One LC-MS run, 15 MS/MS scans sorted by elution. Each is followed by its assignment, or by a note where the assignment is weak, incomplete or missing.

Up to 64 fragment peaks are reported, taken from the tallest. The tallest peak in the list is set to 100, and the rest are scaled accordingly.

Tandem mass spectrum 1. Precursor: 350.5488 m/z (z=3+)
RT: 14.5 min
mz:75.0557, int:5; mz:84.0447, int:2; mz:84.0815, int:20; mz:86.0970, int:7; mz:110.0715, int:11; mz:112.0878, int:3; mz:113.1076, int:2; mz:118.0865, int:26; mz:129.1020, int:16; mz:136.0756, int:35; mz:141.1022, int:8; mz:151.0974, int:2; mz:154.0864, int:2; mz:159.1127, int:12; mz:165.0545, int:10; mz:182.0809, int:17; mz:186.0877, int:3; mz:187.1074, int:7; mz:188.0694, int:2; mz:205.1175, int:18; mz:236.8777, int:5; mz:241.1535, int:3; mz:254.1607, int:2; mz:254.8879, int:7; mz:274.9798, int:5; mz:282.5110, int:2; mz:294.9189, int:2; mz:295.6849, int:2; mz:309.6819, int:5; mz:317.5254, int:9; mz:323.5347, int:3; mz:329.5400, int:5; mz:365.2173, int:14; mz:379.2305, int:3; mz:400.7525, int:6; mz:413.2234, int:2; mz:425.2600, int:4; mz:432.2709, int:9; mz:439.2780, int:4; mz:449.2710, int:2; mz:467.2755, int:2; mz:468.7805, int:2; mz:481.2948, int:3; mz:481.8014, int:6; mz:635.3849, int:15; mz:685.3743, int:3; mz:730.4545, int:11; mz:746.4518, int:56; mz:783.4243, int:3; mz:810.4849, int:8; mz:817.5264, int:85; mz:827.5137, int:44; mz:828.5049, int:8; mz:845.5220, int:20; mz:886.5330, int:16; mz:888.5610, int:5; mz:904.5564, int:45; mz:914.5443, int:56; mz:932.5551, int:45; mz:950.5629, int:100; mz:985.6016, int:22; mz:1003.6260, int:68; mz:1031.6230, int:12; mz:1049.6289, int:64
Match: APRRHKVSV, 90%
Modified residues: none | Precursor mass error: -0.8 ppm | Matched intensity: 55% | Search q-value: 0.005
Peaks accounted for: 84.0815 imm. K-NH3, 110.0715 imm. H, 112.0878 imm. R-NH3, 118.0865 y1, 141.1022 a2, 187.1074 y2-H2O, 205.1175 y2, 241.1535 b4^2, 309.6819 b5^2, 365.2173 b6-NH3^2, 432.2709 y7-H2O^2, 481.2948 b4, 746.4518 b6, 817.5264 a7, 827.5137 b7-H2O, 828.5049 b7-NH3, 845.5220 b7, 904.5564 a8, 914.5443 b8-H2O, 932.5551 b8, 1049.6289 p

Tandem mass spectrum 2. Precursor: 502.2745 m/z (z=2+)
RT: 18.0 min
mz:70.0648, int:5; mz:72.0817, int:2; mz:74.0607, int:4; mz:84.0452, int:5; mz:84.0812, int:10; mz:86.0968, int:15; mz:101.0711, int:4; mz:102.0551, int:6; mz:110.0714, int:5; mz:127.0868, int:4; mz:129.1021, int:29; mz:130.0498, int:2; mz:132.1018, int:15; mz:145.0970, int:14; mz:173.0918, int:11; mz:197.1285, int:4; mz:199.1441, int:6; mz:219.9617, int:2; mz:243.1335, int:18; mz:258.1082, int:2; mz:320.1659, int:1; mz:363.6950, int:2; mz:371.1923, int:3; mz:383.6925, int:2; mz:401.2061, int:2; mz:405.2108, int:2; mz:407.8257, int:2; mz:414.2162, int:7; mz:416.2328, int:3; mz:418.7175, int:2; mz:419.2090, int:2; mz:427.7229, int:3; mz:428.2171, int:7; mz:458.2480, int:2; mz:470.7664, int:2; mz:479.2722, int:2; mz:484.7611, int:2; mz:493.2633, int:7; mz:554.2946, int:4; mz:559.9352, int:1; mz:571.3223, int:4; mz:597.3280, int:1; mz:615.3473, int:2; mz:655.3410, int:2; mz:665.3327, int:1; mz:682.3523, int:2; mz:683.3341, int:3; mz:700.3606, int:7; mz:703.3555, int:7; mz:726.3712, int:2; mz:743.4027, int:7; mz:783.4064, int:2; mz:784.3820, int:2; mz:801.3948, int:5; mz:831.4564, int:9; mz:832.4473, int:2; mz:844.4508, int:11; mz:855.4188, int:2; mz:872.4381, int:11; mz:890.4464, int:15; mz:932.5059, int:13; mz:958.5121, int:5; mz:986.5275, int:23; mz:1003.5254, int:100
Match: ATKKGEQEL, 98%
Modified residues: none | Precursor mass error: -0.1 ppm | Matched intensity: 42% | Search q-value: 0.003
Peaks accounted for: 74.0607 imm. T, 84.0452 imm. E-H2O, 84.0812 imm. K-NH3, 86.0968 imm. L/I, 101.0711 imm. Q, 102.0551 imm. E, 132.1018 y1, 145.0970 a2, 173.0918 b2, 243.1335 y2-H2O, 363.6950 b7-NH3^2, 371.1923 y3-H2O, 416.2328 y7^2, 427.7229 b8-H2O^2, 428.2171 b8-NH3^2, 458.2480 y8-NH3^2, 493.2633 p-H2O^2, 597.3280 b6-H2O, 615.3473 b6, 703.3555 y6, 726.3712 b7-NH3, 743.4027 b7, 831.4564 y7, 844.4508 a8, 855.4188 b8-NH3, 872.4381 b8, 932.5059 y8

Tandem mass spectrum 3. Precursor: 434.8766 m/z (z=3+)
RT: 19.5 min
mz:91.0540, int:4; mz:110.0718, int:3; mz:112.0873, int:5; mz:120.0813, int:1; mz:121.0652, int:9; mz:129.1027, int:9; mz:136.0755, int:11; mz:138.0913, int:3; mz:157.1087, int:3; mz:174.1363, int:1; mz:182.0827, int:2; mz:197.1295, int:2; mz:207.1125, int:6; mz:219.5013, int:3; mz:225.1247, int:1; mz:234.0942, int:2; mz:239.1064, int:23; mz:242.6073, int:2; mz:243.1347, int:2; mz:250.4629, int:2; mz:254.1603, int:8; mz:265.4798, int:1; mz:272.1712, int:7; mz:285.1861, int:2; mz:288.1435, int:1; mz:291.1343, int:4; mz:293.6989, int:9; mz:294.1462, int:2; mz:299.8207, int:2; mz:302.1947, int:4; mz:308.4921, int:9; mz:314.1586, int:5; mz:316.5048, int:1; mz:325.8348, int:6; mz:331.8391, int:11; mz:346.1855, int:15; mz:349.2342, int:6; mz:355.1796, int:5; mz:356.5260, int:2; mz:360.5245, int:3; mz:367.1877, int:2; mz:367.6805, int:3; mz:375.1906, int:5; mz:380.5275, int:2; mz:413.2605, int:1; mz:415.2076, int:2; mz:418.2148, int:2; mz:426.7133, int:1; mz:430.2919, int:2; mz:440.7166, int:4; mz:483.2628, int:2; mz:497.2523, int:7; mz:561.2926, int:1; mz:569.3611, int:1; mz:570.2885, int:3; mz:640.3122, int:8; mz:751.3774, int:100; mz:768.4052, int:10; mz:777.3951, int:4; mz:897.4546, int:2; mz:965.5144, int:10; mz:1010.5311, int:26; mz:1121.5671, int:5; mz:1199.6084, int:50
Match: none found

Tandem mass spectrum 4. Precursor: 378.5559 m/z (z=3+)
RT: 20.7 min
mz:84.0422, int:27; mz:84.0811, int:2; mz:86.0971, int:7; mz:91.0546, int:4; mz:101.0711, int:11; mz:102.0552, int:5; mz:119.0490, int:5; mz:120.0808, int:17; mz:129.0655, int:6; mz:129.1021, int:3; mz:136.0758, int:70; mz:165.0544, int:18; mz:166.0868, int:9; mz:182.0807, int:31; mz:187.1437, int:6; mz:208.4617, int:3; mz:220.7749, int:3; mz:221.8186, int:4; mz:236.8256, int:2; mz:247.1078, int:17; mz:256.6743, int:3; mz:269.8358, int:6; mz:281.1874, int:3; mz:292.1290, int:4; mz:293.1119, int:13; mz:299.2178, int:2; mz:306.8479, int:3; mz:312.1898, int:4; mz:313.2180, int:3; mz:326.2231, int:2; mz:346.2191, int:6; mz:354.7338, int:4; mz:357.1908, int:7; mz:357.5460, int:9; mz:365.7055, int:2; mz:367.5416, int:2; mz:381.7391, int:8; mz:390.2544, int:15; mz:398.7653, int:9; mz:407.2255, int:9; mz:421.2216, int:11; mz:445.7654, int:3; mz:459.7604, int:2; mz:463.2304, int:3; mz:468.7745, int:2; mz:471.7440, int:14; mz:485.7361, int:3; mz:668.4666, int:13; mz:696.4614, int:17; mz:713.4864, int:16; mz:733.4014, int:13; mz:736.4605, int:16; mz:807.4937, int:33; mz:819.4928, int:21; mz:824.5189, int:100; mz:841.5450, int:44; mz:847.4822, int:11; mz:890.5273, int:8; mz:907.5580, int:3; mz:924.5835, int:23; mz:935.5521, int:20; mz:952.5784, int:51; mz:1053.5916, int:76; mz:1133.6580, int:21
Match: RARKLAQQY, 90%
Modified residues: none | Precursor mass error: -0.6 ppm | Matched intensity: 47% | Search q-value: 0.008
Peaks accounted for: 84.0811 imm. K-NH3, 86.0971 imm. L/I, 101.0711 imm. Q, 136.0758 imm. Y, 182.0807 y1, 256.6743 b4^2, 292.1290 y2-H2O, 293.1119 y2-NH3, 313.2180 b5^2, 668.4666 a6, 696.4614 b6, 807.4937 b7-NH3, 824.5189 b7, 924.5835 a8, 935.5521 b8-NH3, 952.5784 b8, 1133.6580 p

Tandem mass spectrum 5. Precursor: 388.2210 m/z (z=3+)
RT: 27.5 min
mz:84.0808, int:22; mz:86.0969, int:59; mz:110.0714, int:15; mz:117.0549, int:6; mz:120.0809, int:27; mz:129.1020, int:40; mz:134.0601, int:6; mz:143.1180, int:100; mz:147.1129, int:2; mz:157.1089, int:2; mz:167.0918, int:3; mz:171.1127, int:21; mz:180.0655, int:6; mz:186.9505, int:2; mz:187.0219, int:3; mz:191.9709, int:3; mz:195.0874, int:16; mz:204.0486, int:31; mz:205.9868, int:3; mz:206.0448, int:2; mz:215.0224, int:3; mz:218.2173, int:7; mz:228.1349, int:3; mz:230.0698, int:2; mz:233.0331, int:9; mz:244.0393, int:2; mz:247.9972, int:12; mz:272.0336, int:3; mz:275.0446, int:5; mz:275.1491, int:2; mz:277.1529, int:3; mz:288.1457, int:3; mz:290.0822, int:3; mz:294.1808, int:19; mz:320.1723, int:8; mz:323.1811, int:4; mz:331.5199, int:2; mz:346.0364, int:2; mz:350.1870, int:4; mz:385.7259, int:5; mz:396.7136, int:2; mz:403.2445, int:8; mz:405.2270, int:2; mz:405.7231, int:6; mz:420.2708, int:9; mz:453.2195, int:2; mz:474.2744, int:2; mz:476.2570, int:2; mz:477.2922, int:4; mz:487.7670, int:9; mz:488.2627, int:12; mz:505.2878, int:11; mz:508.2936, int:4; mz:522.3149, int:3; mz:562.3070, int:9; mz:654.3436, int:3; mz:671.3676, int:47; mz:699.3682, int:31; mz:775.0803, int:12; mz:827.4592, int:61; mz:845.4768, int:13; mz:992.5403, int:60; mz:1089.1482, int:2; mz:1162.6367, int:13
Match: no peptide assigned

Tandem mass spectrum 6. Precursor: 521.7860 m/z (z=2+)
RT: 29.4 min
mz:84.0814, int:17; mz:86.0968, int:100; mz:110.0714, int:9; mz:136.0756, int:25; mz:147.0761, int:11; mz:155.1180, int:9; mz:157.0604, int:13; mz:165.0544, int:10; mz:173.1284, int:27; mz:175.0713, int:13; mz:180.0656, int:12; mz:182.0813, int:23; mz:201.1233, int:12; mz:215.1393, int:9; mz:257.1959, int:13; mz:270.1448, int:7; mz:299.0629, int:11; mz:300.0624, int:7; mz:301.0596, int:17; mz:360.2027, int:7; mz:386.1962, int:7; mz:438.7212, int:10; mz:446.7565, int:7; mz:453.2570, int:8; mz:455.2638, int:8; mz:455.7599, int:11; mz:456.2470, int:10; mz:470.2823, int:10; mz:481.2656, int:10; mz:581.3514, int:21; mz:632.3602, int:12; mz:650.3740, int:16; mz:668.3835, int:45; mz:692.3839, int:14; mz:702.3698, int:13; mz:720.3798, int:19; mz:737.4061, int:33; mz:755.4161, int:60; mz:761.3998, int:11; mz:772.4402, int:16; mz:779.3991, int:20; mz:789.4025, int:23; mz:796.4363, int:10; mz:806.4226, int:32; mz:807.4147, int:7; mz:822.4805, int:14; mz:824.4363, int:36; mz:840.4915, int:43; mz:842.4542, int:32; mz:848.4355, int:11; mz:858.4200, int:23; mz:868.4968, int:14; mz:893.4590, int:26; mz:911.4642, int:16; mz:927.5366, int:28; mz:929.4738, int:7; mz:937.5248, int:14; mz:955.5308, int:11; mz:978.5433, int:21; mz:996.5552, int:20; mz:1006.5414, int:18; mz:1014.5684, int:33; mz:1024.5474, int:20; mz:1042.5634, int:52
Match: no confident match

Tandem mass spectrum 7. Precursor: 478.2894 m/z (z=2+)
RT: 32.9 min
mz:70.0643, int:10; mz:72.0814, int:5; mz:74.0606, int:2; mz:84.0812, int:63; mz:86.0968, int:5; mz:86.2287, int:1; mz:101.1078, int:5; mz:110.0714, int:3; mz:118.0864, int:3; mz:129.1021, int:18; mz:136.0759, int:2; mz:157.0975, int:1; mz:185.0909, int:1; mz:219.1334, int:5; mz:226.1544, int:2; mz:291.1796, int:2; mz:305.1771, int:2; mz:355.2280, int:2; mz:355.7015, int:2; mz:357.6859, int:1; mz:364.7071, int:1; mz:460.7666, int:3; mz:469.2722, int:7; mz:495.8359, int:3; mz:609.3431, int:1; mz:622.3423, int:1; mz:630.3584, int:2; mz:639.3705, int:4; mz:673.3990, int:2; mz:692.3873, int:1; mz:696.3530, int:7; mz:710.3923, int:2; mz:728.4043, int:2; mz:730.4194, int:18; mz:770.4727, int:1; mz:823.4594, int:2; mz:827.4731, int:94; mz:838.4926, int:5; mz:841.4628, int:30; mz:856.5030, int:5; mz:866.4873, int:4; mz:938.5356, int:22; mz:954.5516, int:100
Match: KPGARNITV, 90%
Modified residues: none | Precursor mass error: +3.3 ppm | Matched intensity: 48% | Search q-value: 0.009
Peaks accounted for: 70.0643 imm. P, 72.0814 imm. V, 74.0606 imm. T, 84.0812 imm. K-NH3, 86.0968 imm. L/I, 101.1078 a1, 118.0864 y1, 219.1334 y2, 226.1544 b2, 609.3431 PGARNI internal, 673.3990 y6, 730.4194 y7, 827.4731 y8, 838.4926 b8

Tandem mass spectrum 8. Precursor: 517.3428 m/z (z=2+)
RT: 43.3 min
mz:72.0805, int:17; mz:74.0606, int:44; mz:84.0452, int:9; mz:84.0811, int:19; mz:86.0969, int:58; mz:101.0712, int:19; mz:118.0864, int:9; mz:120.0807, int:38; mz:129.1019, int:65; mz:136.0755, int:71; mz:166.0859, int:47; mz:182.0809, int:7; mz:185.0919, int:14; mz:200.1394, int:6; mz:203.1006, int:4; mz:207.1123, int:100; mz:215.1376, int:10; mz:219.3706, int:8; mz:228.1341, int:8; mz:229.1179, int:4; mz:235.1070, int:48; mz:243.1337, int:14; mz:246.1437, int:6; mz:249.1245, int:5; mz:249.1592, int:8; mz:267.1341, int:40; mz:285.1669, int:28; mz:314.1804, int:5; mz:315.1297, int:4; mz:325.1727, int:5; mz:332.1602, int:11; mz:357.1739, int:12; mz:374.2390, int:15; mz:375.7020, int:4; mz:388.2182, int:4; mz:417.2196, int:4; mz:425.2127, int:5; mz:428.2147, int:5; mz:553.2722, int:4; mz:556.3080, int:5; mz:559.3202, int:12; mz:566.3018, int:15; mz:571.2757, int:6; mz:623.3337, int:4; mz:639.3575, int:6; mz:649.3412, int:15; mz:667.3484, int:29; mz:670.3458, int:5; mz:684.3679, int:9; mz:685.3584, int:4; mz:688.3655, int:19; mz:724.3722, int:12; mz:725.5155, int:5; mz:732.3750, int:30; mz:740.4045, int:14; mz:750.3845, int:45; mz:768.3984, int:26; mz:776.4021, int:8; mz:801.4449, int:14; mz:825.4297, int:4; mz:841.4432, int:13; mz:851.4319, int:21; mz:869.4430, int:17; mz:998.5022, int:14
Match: not identified

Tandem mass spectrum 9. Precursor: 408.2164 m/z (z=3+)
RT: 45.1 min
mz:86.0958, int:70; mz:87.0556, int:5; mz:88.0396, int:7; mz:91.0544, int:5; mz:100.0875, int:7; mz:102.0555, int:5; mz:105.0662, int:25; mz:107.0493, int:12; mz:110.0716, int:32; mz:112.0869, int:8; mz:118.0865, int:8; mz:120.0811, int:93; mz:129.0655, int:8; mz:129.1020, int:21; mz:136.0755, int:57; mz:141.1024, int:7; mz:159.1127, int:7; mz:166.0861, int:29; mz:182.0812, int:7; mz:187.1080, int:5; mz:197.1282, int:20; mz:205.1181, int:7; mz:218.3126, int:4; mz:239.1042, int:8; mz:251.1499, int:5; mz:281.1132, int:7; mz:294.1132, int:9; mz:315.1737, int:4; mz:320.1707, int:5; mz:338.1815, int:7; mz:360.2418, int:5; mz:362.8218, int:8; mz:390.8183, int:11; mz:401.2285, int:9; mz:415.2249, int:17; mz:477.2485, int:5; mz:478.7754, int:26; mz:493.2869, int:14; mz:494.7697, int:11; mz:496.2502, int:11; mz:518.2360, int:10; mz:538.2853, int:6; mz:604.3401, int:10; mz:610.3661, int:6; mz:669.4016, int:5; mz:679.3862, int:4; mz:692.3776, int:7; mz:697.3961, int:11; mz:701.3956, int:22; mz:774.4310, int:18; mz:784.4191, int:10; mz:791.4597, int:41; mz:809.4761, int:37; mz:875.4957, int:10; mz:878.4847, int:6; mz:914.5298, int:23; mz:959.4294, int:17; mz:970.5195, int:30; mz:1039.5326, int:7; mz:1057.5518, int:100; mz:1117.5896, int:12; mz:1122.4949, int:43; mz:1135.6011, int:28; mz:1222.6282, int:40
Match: not identified

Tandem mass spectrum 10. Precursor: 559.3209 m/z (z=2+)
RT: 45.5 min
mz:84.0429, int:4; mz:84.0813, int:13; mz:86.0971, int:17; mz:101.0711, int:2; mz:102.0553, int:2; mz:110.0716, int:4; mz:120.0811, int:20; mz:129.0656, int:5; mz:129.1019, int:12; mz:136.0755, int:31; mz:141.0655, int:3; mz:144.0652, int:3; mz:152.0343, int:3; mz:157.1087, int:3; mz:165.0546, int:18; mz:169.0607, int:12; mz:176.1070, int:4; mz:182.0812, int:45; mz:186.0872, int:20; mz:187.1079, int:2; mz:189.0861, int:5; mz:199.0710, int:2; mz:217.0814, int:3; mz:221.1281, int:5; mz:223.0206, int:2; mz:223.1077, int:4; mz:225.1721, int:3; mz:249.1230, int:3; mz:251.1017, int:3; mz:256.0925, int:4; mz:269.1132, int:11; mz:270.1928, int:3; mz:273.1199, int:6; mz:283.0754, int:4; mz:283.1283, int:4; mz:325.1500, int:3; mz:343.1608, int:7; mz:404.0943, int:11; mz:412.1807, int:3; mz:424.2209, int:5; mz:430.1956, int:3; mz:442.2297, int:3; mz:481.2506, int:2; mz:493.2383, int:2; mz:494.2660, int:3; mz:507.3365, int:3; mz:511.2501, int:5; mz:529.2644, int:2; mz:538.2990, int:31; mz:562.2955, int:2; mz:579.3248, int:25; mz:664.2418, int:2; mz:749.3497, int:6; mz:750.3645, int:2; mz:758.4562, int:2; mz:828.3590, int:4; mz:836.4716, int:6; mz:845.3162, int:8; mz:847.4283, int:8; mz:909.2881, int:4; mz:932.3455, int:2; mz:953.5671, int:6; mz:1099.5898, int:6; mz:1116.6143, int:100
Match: unassigned

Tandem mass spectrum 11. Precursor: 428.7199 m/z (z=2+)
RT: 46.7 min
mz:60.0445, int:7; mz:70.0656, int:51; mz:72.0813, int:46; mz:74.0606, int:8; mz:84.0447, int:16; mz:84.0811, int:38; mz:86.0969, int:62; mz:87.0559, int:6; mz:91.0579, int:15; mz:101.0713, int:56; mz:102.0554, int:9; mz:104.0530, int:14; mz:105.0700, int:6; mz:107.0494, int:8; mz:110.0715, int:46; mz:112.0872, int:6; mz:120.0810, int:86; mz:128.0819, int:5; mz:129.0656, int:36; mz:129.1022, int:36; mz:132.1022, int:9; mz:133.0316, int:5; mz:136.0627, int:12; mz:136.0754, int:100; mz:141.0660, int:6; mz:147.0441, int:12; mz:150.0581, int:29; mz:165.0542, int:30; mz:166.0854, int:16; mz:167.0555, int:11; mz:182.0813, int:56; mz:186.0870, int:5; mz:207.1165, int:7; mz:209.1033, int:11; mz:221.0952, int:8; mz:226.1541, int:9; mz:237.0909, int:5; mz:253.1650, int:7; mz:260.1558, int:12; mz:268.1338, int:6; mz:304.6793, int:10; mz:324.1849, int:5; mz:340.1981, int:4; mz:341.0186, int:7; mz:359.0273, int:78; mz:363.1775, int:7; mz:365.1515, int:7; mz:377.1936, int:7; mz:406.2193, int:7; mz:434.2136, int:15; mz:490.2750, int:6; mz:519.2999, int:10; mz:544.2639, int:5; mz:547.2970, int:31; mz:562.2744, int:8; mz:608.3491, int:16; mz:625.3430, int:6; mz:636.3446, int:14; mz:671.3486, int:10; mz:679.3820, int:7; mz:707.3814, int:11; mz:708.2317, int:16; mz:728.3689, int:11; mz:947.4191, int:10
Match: GAGPAHALY, 65%; other, 35%
Peaks accounted for: 70.0656 imm. P, 86.0969 imm. L/I, 101.0713 a2, 110.0715 imm. H, 129.0656 b2, 136.0754 imm. Y, 182.0813 y1, 186.0870 b3, 363.1775 GPAH internal, 377.1936 PAHA internal, 490.2750 PAHAL internal, 544.2639 b7-H2O, 562.2744 b7, 671.3486 y6, 728.3689 y7

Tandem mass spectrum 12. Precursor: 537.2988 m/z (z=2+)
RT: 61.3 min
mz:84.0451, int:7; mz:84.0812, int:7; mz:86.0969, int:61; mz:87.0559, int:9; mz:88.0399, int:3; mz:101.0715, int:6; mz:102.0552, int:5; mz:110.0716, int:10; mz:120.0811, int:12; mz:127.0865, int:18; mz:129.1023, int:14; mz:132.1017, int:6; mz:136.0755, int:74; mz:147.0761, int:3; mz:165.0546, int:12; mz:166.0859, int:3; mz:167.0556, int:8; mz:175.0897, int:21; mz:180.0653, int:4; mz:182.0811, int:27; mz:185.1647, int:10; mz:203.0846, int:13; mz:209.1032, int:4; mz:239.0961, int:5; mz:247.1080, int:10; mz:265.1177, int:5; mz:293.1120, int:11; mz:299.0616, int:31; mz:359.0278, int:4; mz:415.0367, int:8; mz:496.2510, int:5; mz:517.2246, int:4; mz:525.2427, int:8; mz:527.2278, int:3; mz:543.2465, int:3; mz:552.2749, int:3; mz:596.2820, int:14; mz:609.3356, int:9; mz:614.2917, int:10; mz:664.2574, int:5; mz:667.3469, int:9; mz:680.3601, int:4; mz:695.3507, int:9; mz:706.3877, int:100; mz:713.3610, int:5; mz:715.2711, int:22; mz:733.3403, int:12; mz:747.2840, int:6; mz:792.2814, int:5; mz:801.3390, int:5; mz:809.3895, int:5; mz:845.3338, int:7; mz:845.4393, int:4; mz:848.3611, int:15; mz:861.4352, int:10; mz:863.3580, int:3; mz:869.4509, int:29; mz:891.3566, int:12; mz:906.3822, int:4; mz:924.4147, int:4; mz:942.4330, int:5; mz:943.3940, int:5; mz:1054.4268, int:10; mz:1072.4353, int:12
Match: VIKPPVEEY, 70%; other, 30%
Peaks accounted for: 84.0451 imm. E-H2O, 84.0812 imm. K-NH3, 86.0969 imm. L/I, 102.0552 imm. E, 136.0755 imm. Y, 182.0811 y1, 185.1647 a2, 293.1120 y2-H2O, 733.3403 y6, 861.4352 y7

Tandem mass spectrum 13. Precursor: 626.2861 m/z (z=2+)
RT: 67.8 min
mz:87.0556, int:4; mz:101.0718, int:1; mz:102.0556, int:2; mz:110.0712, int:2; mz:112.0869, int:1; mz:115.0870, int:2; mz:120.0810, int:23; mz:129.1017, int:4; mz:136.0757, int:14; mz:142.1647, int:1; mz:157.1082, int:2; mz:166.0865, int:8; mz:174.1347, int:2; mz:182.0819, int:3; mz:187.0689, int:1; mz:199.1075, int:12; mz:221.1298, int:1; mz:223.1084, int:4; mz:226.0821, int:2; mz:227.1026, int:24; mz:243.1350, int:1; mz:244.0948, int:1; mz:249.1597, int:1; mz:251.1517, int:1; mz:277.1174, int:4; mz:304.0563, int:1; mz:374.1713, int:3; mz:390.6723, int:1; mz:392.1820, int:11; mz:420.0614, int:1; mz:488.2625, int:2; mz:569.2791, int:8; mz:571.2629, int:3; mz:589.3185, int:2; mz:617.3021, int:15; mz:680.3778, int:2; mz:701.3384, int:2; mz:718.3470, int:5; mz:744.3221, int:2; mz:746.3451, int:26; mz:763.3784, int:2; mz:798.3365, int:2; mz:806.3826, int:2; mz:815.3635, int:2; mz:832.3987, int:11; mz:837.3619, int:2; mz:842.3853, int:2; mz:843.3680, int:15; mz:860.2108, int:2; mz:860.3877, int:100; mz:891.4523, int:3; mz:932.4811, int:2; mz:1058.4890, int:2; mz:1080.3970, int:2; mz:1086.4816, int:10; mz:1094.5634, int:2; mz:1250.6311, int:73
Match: not identified

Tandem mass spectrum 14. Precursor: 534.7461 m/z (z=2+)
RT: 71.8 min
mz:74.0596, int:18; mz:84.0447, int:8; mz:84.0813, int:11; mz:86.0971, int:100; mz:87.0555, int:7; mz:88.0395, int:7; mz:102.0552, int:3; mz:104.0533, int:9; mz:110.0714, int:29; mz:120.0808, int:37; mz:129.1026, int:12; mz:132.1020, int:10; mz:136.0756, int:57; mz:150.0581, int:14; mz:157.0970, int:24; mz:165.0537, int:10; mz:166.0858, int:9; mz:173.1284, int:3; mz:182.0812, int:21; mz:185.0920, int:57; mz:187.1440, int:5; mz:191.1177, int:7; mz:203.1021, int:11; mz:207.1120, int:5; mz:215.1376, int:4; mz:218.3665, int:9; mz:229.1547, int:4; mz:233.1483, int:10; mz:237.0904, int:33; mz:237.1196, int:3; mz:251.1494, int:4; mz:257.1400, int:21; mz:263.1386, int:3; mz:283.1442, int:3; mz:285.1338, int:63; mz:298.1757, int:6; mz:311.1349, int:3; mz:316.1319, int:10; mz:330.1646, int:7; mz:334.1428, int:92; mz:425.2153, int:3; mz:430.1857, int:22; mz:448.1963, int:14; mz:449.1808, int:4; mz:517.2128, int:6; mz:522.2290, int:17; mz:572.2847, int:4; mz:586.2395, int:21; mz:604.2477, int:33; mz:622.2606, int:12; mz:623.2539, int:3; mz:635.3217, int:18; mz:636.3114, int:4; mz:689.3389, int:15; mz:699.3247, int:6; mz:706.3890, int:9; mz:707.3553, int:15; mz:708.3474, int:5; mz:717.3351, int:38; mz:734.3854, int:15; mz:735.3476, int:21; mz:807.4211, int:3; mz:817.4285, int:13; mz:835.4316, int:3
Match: HFYSSIPSM, 95%
Modified residues: none | Precursor mass error: +2.8 ppm | Matched intensity: 65% | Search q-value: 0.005
Peaks accounted for: 86.0971 imm. L/I, 104.0533 imm. M, 110.0714 imm. H, 120.0808 imm. F, 136.0756 imm. Y, 150.0581 y1, 157.0970 PS-CO internal, 185.0920 PS internal, 237.0904 y2, 257.1400 a2, 285.1338 b2, 298.1757 SIP internal, 316.1319 y3-H2O, 334.1428 y3, 430.1857 b3-H2O, 448.1963 b3, 604.2477 b5-H2O, 622.2606 b5, 717.3351 b6-H2O, 735.3476 b6

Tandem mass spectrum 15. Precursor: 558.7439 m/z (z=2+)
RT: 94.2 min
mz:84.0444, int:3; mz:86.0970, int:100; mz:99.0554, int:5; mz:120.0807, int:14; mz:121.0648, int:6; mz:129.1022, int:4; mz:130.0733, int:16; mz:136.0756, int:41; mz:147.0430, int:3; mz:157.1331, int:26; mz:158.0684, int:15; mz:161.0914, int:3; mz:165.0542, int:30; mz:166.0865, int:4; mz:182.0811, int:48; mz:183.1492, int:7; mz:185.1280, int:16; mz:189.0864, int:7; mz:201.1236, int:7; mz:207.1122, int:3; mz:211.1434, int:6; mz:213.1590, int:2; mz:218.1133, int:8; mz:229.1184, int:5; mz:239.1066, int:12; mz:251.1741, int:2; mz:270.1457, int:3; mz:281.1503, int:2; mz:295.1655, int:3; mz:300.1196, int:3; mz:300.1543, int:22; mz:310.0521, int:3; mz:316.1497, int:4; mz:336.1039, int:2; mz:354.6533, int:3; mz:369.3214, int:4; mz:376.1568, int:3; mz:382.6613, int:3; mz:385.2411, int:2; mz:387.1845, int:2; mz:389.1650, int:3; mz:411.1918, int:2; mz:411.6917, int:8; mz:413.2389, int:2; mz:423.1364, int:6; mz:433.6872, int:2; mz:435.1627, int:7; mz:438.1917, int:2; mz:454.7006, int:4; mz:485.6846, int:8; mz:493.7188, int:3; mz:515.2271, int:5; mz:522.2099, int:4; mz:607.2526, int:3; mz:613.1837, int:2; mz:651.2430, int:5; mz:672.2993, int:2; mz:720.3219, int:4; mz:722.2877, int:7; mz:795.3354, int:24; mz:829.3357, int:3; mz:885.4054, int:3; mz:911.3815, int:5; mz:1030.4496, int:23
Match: no peptide assigned

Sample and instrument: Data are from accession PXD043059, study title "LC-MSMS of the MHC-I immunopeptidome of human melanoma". The sample comes from Homo sapiens. The sample: extract: MHC class I immunoprecipitated peptides. The experiment did not involve protease digestion of the sample. These spectra were measured on orbitrap.